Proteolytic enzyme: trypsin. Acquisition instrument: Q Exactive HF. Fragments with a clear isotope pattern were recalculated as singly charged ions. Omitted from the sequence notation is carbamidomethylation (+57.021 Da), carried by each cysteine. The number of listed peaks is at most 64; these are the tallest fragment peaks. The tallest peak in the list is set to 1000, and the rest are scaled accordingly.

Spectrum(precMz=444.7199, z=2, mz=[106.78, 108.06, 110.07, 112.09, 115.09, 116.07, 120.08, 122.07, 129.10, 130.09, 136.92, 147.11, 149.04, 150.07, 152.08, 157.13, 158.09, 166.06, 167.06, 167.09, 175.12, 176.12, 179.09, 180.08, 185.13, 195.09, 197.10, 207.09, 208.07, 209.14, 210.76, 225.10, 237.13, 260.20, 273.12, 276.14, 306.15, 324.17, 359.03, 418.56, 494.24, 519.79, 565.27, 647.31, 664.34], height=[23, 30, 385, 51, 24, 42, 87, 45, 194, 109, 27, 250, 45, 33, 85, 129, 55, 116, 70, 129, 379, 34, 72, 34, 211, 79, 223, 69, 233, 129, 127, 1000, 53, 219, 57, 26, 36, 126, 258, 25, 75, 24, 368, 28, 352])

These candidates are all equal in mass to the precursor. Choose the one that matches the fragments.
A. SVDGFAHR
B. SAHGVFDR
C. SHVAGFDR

Answer: C

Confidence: high
Ion assignments: {"175.12": "y1", "494.24": "y4", "565.27": "y5", "664.34": "y6", "225.10": "b2", "324.17": "b3", "158.09": "y1-NH3", "273.12": "y2-NH3", "207.09": "b2-H2O", "306.15": "b3-H2O", "197.10": "a2", "209.14": "HV-CO internal", "237.13": "HV internal", "110.07": "immonium H", "112.09": "immonium R-NH3", "120.08": "immonium F", "176.12": "y1 13C"}